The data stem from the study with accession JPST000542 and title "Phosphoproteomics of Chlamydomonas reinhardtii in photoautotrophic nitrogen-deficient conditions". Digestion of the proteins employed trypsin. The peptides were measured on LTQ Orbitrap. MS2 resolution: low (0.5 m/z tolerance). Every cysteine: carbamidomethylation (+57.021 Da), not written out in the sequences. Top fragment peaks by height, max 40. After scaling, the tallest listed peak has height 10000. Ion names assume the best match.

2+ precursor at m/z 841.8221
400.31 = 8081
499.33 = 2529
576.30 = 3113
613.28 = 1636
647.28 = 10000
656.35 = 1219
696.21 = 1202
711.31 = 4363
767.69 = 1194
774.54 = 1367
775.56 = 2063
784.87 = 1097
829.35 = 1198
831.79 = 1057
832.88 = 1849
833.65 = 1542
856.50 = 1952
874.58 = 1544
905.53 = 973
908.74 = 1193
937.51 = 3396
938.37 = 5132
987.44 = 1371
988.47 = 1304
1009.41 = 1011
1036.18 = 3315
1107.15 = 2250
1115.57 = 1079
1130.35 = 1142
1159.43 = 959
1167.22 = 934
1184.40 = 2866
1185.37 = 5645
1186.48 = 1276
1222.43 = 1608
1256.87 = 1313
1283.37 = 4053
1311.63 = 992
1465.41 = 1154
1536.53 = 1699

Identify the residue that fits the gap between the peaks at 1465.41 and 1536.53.
Taking the difference yields 71.12, in agreement with alanine (A), residue mass 71.04.

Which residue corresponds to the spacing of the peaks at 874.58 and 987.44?
A difference of 112.86 is observed; it matches leucine or isoleucine (L/I), residue mass 113.08.

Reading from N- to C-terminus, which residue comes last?
K, that is, lysine.

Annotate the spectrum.
576.30 is y5 | 647.28 is y6 +A | 874.58 is y8 +QV | 987.44 is y9 +L | 1283.37 is y11 +S(ph)E | 400.31 is b3 +M(ox)AT(ph) | 696.21 is b5 +S(ph)E | 937.51 is b7 +LQ | 1036.18 is b8 +V | 1107.15 is b9 +A | 1222.43 is b10 +D | 1465.41 is b12 +QD | 1536.53 is b13 +A | 856.50 is y8-H2O | 1185.37 is y11-H3PO4 | 711.31 is b6-H3PO4 | 938.37 is b8-H3PO4 | 1009.41 is b9-H3PO4 | 832.88 is precursor-H2O++ | 1186.48 is y11-H3PO4 isotope

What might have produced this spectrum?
{"M(ox)AT(ph)S(ph)ELQVADQDAK": "very strong, 99%"}

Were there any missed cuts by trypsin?
No.

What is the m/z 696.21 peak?
That's b5 at m/z 696.21, in other words the first 5 residues (MATSE), charge 1+.